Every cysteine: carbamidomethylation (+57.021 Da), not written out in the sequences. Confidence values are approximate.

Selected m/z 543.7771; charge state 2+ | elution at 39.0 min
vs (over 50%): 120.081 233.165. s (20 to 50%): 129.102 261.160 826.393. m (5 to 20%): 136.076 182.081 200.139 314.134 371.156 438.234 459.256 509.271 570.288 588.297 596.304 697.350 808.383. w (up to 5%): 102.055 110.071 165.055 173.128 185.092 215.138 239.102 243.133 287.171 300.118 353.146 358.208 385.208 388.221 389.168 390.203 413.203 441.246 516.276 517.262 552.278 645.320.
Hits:
  FIETSAKAGY | very high
Modifications: none
Formula: C50H75N11O16
Monoisotopic mass: 1085.5393 Da
Precursor mass error: +0.3 ppm
Neutral mass: 1085.540 Da
Residues whose order the peaks leave open: F1-I2, K7-A8
What each peak is:
  182.081 y1 +Y
  239.102 y2 +G
  438.234 y4 +KA
  509.271 y5 +A
  596.304 y6 +S
  697.350 y7 +T
  826.393 y8 +E
  261.160 b2 +FI
  390.203 b3 +E
  808.383 y8-H2O
  233.165 a2
  200.139 int AK
  215.138 int IE-CO
  243.133 int IE
  287.171 int SAK
  358.208 int SAKA
  388.221 int TSAK
  389.168 int ETSA
  102.055 imm. E
  120.081 imm. F
  136.076 imm. Y

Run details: The sample originates from Homo sapiens. The sample: material: prefrontal cortex, sarkosyl-insoluble filament extract; clinical group: FTLD-TDP type C; extract: sarkosyl-insoluble, chymotrypsin digest; fraction: 3. Proteins were cut into peptides with chymotrypsin. Acquisition: HCD on Q Exactive Plus.